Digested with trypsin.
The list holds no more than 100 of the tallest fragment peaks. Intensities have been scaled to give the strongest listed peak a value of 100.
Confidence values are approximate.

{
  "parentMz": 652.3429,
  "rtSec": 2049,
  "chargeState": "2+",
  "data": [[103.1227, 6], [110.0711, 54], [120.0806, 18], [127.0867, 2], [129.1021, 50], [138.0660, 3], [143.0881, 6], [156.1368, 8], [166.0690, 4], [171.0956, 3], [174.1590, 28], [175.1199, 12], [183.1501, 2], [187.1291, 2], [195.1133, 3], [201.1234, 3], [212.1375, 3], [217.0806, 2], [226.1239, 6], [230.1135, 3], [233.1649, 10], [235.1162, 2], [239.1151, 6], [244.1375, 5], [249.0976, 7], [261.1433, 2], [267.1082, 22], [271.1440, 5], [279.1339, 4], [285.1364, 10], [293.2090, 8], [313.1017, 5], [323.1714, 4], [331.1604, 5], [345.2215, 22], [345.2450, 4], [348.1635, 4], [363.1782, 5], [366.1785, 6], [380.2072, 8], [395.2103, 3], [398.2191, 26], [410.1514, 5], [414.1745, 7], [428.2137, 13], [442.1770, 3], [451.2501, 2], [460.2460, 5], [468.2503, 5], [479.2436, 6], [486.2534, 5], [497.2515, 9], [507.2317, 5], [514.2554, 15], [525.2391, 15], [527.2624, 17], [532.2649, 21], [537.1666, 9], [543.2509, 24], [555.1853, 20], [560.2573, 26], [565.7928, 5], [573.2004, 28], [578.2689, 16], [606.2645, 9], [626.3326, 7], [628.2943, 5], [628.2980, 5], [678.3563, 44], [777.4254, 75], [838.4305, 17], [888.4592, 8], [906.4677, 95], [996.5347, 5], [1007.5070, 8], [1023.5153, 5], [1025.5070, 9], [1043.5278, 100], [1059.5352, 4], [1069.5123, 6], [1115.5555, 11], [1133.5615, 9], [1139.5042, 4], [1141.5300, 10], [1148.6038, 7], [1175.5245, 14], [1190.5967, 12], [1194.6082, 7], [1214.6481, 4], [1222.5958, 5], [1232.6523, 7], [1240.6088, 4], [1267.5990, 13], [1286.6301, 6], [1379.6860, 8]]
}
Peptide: LFHEVFADAVR (99%)
Monoisotopic mass: 1302.6721 Da
Precursor error: -0.6 ppm
Intensity explained: 48%
Cleavages seen: 7 of 10
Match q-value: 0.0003
Residues whose order the peaks leave open: F6-D8, A9-V10
Peaks accounted for: 110.0711 imm(H), 120.0806 imm(F), 175.1199 y(1), 233.1649 a(2), 239.1151 internal HE-28, 249.0976 internal HE-18, 267.1082 internal HE, 285.1364 internal FH, 345.2215 y(3), 366.1785 internal HEV, 380.2072 b(3)-18, 398.2191 b(3), 414.1745 internal FHE, 527.2624 b(4), 626.3326 b(5), 678.3563 y(6), 777.4254 y(7), 888.4592 y(8)-18, 906.4677 y(8), 1043.5278 y(9), 1190.5967 y(10)